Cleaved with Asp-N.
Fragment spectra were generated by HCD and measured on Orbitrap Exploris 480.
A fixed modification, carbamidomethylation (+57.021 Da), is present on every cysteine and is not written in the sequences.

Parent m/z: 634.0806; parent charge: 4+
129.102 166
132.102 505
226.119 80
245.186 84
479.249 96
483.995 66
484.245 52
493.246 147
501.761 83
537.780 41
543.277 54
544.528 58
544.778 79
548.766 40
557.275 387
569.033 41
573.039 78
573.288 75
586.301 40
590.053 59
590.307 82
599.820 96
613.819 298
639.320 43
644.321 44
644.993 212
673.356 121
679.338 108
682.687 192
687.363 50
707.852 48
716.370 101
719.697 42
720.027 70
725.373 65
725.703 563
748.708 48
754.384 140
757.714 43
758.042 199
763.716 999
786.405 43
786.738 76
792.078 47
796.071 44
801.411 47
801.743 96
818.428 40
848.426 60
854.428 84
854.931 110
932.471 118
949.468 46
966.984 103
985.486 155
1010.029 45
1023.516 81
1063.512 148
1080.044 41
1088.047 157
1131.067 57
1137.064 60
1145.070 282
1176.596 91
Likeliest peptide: DKADRVYHQLMGHRPQLENLL [confident, 98%]
Modified residues: none; Formula: C110H177N35O32S; Precursor mass error: -3.4 ppm; Explained intensity: 62%; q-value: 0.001
Ion assignments:
763.716: b19 3+
725.703: b18 3+
132.102: y1
557.275: b9 2+
613.819: b10 2+
1145.070: b19 2+
644.993: b16 3+
682.687: b17 3+
1088.047: b18 2+
985.486: b8
493.246: b8 2+
854.931: b14 2+ 13C
679.338: b11 2+
966.984: b16 2+
801.743: b20 3+ 13C
245.186: y2
854.428: b14 2+
226.119: b2-H2O
848.426: b7
484.245: b8-H2O 2+
707.852: b12 2+
801.411: b20 3+
548.766: b9-NH3 2+
586.301: b5